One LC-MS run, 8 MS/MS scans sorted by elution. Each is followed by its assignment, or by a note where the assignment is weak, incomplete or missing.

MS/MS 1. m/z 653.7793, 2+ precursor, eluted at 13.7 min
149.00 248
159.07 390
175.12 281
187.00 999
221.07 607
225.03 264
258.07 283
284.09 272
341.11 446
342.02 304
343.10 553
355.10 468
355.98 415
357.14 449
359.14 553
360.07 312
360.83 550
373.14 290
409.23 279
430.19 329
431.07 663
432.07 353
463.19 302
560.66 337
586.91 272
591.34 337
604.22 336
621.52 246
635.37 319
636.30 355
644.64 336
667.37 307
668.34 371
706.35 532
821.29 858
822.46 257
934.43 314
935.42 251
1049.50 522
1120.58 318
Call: GEADLDDQSSNR (confidence 0.99)
PTMs: none
Monoisotopic mass: 1305.5433 Da
Identified fragments: y1 +R 175.12, y4 +SSN 463.19, y5 +Q 591.34, y6 +D 706.35, y7 +D 821.29, y8 +L 934.43, y9 +D 1049.50, y10 +A 1120.58, b2 +GE 187.00, b3 +A 258.07, b4 +D 373.14, b4-H2O 355.10, a2 159.07, p-H2O 2+ 644.64, y7 M+1 822.46

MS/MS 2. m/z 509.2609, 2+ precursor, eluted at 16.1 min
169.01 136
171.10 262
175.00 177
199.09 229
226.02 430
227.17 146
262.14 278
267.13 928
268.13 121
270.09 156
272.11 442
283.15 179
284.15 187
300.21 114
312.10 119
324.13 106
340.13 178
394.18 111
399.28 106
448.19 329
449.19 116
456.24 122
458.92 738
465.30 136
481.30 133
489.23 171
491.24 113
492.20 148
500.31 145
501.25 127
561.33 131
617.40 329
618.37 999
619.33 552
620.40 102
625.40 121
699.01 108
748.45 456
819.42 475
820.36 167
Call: TPAMQQVSR (confidence 0.99)
PTMs: none
Monoisotopic mass: 1016.5073 Da
Identified fragments: y1 +R 175.00, y2 +S 262.14, y4 +QV 489.23, y5 +Q 617.40, y6 +M 748.45, y7 +A 819.42, y8 2+ +P 458.92, b2 +TP 199.09, b3 +A 270.09, a2 171.10, p-H2O 2+ 500.31, y7 M+1 820.36

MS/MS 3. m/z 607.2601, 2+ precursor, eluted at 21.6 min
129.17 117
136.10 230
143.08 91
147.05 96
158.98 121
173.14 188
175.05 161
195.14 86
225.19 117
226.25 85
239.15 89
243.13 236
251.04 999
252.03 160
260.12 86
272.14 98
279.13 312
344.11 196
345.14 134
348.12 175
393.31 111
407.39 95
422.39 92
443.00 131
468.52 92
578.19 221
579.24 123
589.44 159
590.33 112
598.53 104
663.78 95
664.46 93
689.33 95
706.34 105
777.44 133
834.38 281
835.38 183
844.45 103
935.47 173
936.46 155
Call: DYTGAQSFTHS (confidence 0.99)
PTMs: none
Monoisotopic mass: 1212.5047 Da
Identified fragments: y2 +HS 243.13, y3 +T 344.11, y5 +SF 578.19, y6 +Q 706.34, y7 +A 777.44, y8 +G 834.38, y9 +T 935.47, y9 2+ 468.52, b2 +DY 279.13, y6-NH3 689.33, a2 251.04, p-H2O 2+ 598.53, immonium Y 136.10, y8 M+1 835.38

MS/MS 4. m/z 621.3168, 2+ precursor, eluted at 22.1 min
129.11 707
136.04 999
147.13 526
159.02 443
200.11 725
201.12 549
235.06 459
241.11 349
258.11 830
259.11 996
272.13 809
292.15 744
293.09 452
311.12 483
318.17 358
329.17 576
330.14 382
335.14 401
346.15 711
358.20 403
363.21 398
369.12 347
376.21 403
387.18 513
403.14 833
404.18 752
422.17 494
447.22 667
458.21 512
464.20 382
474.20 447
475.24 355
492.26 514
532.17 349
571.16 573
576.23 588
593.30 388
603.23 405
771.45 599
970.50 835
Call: TGLAQAEHWTK (confidence 0.90)
PTMs: none
Monoisotopic mass: 1240.6200 Da
Identified fragments: y1 +K 147.13, y6 771.45, y8 +AQ 970.50, b3 +TGL 272.13, y1-H2O 129.11

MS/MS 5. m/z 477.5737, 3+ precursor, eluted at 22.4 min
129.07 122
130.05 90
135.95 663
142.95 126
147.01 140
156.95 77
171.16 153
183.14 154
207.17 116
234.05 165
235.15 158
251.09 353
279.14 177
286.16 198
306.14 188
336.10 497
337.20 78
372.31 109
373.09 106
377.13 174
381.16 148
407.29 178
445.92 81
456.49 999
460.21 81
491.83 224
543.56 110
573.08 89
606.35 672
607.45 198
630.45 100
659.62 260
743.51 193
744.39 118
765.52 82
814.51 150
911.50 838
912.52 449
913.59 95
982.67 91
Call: LGDYAPAHPQFSK (confidence 0.99)
PTMs: none
Monoisotopic mass: 1429.6990 Da
Identified fragments: y1 +K 147.01, y2 +S 234.05, y3 +F 381.16, y5 +PQ 606.35, y6 +H 743.51, y6 2+ 372.31, y7 +A 814.51, y8 +P 911.50, y8 2+ 456.49, y9 +A 982.67, y9 2+ 491.83, y12 2+ +GDY 659.62, b2 +LG 171.16, b3 +D 286.16, y1-H2O 129.07, immonium Y 135.95, y5 M+1 607.45, y6 M+1 744.39, y8 M+1 912.52

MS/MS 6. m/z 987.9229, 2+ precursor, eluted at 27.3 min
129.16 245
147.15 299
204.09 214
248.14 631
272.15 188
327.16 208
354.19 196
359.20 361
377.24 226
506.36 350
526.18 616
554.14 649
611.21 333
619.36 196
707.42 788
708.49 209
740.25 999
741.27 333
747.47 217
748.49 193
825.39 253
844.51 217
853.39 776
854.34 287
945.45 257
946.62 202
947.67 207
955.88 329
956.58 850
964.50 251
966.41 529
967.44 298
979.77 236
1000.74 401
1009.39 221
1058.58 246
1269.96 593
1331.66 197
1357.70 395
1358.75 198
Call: (-17.03)-QSDCHGEIIM(+15.99)DQLEETK (confidence 0.99)
PTMs: cyclisation to pyroglutamate on the N-terminus and oxidation on M10
Monoisotopic mass: 1973.8347 Da
Identified fragments: y1 +K 147.15, y2 +T 248.14, y3 +E 377.24, y4 +E 506.36, y5 +L 619.36, y6 +Q 747.47, y8 +M(+15.99)D 1009.39, b5 554.14, b6 +G 611.21, b7 +E 740.25, b8 +I 853.39, b9 +I 966.41, y1-H2O 129.16, y3-H2O 359.20, y7-H2O 844.51, a5 526.18, p-NH3 2+ 979.77, b7 M+1 741.27, b8 M+1 854.34, b9 M+1 967.44

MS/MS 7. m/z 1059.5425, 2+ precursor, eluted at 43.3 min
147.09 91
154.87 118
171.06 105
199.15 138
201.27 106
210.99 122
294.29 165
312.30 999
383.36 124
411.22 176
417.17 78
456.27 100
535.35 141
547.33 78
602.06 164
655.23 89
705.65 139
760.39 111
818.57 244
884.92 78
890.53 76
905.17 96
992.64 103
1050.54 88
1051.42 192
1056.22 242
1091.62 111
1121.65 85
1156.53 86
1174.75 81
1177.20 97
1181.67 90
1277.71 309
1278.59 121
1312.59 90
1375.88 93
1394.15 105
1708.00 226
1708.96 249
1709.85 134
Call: TPLVPGFECSGIVEALGDSVK (confidence 0.90)
PTMs: none
Monoisotopic mass: 2117.0715 Da
Identified fragments: y1 +K 147.09, y8 818.57, y12 1174.75, y13 +C 1277.71, y17 1708.00, b2 +TP 199.15, b3 +L 312.30, b4 +V 411.22, y11-H2O 2+ 535.35, b3-H2O 294.29, b6-H2O 547.33, a2 171.06, a4 383.36, p-H2O 2+ 1050.54, p-NH3 2+ 1051.42, y13 M+1 1278.59, y17 M+1 1708.96

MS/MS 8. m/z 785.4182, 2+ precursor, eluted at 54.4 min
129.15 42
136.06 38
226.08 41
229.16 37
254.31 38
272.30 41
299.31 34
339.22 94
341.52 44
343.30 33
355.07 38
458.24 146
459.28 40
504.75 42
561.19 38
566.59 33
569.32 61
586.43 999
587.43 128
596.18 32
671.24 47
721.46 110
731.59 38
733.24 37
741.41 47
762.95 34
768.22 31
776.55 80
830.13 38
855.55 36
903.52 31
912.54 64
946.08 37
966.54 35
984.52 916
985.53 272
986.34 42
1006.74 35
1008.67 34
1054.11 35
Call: ERIQWVGDPRWK (confidence 0.60)
Identified fragments: y4 586.43, b8 984.52, y1-H2O 129.15, y4-NH3 569.32, y6-NH3 741.41, b8-H2O 966.54, p-H2O 2+ 776.55, y4 M+1 587.43, b8 M+1 985.53

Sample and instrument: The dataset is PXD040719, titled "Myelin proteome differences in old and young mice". The specimen is from Mus musculus. Sample conditions: strain: C57BL/6J; material: sciatic nerve myelin fraction (pooled nerves); extract: myelin isolated by sucrose gradient ultracentrifugation. Protease used: trypsin. The fragmentation method was HCD, and the measurements were made on Orbitrap Fusion Lumos. Fragment masses are of low resolution, good to about 0.5 m/z.